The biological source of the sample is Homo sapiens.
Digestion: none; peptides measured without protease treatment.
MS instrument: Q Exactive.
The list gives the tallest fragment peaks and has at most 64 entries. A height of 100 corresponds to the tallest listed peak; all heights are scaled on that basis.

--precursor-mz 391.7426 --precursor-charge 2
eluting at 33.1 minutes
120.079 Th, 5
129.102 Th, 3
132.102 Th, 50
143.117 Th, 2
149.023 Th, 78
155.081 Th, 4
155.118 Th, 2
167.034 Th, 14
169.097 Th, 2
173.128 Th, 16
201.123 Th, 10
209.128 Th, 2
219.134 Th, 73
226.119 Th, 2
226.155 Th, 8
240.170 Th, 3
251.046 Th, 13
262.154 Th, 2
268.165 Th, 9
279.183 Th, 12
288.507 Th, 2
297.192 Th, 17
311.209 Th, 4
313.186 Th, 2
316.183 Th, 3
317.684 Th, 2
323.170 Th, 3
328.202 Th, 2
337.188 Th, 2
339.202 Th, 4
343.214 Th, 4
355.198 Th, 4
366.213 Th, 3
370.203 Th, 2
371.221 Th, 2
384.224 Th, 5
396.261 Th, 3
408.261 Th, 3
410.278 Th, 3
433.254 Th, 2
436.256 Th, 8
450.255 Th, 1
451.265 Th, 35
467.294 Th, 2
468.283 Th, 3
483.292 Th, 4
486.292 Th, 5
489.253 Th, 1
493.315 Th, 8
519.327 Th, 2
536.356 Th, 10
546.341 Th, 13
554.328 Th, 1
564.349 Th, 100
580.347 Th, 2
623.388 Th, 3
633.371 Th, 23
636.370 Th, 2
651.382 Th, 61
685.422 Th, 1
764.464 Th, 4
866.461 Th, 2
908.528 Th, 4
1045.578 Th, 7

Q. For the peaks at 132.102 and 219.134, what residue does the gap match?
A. Observed 87.032, residue mass 87.032, matched to serine (S).

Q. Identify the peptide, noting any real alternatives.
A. KPAPGISL (0.99)

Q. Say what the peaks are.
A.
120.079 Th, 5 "unknown"
129.102 Th, 3 "unknown"
132.102 Th, 50 "y1"
143.117 Th, 2 "unknown"
149.023 Th, 78 "unknown"
155.081 Th, 4 "int PG"
155.118 Th, 2 "unknown"
167.034 Th, 14 "unknown"
169.097 Th, 2 "int PA"
173.128 Th, 16 "unknown"
201.123 Th, 10 "y2-H2O"
209.128 Th, 2 "b2-NH3"
219.134 Th, 73 "y2"
226.119 Th, 2 "int APG"
226.155 Th, 8 "b2"
240.170 Th, 3 "unknown"
251.046 Th, 13 "unknown"
262.154 Th, 2 "unknown"
268.165 Th, 9 "int PGI"
279.183 Th, 12 "b3-H2O"
288.507 Th, 2 "unknown"
297.192 Th, 17 "b3"
311.209 Th, 4 "unknown"
313.186 Th, 2 "unknown"
316.183 Th, 3 "unknown"
317.684 Th, 2 "b7-NH3 2+"
323.170 Th, 3 "int PAPG"
328.202 Th, 2 "unknown"
337.188 Th, 2 "unknown"
339.202 Th, 4 "int APGI"
343.214 Th, 4 "unknown"
355.198 Th, 4 "int PGIS"
366.213 Th, 3 "unknown"
370.203 Th, 2 "unknown"
371.221 Th, 2 "unknown"
384.224 Th, 5 "unknown"
396.261 Th, 3 "unknown"
408.261 Th, 3 "unknown"
410.278 Th, 3 "unknown"
433.254 Th, 2 "b5-H2O"
436.256 Th, 8 "int PAPGI"
450.255 Th, 1 "unknown"
451.265 Th, 35 "b5"
467.294 Th, 2 "unknown"
468.283 Th, 3 "y5-H2O"
483.292 Th, 4 "unknown"
486.292 Th, 5 "y5"
489.253 Th, 1 "unknown"
493.315 Th, 8 "unknown"
519.327 Th, 2 "unknown"
536.356 Th, 10 "a6"
546.341 Th, 13 "b6-H2O"
554.328 Th, 1 "unknown"
564.349 Th, 100 "b6"
580.347 Th, 2 "unknown"
623.388 Th, 3 "a7"
633.371 Th, 23 "b7-H2O"
636.370 Th, 2 "y7-H2O"
651.382 Th, 61 "b7"
685.422 Th, 1 "unknown"
764.464 Th, 4 "unknown"
866.461 Th, 2 "unknown"
908.528 Th, 4 "unknown"
1045.578 Th, 7 "unknown"

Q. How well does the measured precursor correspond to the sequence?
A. The deviation from the calculated m/z of 391.7422 is +1.1 ppm.

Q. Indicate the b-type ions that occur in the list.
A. b2, b3, b5, b6 and b7.

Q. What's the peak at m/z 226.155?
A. The peak at m/z 226.155 is assigned to b2, which represents the first 2 residues (KP), charge 1+.

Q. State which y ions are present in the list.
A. y1, y2 and y5.